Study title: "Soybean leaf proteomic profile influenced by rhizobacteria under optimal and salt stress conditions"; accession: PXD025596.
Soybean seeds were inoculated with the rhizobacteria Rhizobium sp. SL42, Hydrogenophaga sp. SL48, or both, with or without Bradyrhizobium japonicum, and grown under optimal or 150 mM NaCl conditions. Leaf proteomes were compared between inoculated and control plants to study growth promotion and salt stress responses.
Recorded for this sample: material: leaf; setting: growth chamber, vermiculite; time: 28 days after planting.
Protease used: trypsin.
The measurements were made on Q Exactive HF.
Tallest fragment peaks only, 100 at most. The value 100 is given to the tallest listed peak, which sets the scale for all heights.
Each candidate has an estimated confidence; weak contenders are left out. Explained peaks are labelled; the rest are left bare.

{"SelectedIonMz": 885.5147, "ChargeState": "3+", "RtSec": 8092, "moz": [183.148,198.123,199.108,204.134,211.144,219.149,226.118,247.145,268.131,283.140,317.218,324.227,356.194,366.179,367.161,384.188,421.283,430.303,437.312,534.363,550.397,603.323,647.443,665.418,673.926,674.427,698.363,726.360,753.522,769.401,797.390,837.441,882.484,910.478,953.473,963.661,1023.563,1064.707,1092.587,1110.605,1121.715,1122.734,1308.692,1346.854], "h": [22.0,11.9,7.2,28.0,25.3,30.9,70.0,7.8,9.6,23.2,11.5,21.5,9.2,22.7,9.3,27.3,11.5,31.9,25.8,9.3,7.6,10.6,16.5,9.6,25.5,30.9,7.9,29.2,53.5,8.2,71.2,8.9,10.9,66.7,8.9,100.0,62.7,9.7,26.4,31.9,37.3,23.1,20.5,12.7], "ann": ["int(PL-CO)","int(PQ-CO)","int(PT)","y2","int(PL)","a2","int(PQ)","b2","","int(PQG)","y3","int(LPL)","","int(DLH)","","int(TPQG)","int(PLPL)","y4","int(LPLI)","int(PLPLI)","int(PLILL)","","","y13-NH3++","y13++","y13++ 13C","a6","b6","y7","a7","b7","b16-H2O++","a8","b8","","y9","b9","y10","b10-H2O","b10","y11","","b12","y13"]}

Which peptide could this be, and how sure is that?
{"FVNDLHALISPTPQGTPLPLILLGK": "99%"}

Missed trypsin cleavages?
None were missed.